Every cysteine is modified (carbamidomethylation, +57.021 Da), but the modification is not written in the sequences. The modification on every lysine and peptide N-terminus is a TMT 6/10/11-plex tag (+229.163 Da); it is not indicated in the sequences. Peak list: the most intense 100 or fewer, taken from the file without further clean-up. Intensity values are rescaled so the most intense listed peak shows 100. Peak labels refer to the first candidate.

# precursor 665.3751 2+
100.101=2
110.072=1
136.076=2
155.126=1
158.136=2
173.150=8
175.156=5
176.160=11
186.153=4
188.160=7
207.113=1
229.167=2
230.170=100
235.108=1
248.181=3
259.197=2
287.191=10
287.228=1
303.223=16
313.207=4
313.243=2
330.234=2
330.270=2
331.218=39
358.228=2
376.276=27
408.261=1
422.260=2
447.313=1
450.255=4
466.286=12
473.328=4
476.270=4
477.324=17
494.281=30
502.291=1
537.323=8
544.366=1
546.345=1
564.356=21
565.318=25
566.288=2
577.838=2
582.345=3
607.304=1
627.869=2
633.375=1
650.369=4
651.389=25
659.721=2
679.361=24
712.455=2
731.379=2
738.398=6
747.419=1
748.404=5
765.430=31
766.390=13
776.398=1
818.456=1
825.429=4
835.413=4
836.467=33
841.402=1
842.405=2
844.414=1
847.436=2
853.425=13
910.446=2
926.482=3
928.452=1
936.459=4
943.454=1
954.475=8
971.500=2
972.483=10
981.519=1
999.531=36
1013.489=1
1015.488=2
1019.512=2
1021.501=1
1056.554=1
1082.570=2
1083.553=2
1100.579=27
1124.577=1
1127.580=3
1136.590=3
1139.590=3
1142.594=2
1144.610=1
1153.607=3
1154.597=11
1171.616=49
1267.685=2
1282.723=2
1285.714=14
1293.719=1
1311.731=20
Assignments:
136.076  Y immonium
230.170  intact tag
303.223  a(1)
331.218  b(1)
376.276  y(1)
466.286  a(2)
476.270  b(2)-H2O
477.324  y(2)
494.281  b(2)
546.345  y(3)-H2O
564.356  y(3)
738.398  a(5)
766.390  b(5)
818.456  y(6)-H2O
825.429  a(6)
835.413  b(6)-H2O
836.467  y(6)
853.425  b(6)
926.482  a(7)
936.459  b(7)-H2O
954.475  b(7)
981.519  y(7)-H2O
999.531  y(7)
Possible sequences:
- TYSNASTK, possible, 60%
- TYSNSATK, unlikely, 15%
Two adjacent residues could be the other way round.
Precursor neutral mass: 1328.736 Da

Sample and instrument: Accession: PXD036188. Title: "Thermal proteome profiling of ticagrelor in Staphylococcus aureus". The sample material stems from Staphylococcus aureus. Sample details: tmt mix: ticagrelor doses and temperatures (2D thermal proteome profiling). Enzyme used for proteolysis: trypsin. Mass spectrometer: Q Exactive.